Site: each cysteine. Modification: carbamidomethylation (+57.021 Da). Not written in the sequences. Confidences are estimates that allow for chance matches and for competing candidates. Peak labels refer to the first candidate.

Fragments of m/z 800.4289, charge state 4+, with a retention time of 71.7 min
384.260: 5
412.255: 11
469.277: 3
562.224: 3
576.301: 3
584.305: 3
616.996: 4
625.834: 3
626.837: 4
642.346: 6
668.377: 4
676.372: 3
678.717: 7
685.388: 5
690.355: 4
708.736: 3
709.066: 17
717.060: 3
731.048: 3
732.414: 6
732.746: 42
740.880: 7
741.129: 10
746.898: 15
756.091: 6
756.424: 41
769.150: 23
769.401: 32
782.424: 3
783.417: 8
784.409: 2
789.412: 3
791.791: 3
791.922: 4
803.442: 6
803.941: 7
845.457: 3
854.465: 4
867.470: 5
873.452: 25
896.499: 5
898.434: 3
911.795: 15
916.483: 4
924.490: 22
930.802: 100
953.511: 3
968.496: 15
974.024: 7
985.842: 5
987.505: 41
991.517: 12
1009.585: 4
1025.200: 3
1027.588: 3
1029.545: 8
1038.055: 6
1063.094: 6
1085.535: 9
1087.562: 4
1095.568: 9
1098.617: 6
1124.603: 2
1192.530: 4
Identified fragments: 576.301 y10++, 625.834 y11++ +V, 690.355 y12++ +E, 746.898 y13++ +L, 803.442 y14++ +I, 867.470 y15++ +Q, 924.490 y16++ +N, 974.024 y17++ +V, 1038.055 y18++ +Q, 1095.568 y19++ +D, 991.517 y27+++, 896.499 b9, 1009.585 b10 +I, 1124.603 b11 +D, 626.837 b12++ +Q, 676.372 b13++ +V, 1029.545 y18-NH3++, 845.457 b16-NH3++, 469.277 int. NQIL, 803.941 y14++ iso1
First choice: ILDGRVAGNIDQVNQILEVGSRQEGARKY
Confidence: 0.90
Calculated monoisotopic mass: 3197.6905 Da
Mass error: -1.3 ppm
Matched intensity: 20%
Cleavages seen: 12 of 28
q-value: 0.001
From protein: COP9 signalosome complex subunit 2 (CHLRE_01g030800v5, A0A2K3E6P1)
Neutral mass: 3197.686 Da
Order taken from the database: D3-N9, G20-Y29

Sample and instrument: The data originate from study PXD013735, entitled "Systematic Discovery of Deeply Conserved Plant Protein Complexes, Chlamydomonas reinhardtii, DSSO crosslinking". Sample species: Chlamydomonas reinhardtii. The sample: run type: fraction series; strain: UTEX 90; material: whole-cell native extract; treatment: DSSO crosslinking (0.5 mM, 1 hour); extract: size exclusion chromatography fraction of native extract; fraction: SEC fraction 14. The enzyme used for digestion was chymotrypsin. Which instrument and fragmentation? Orbitrap Fusion Lumos and CID.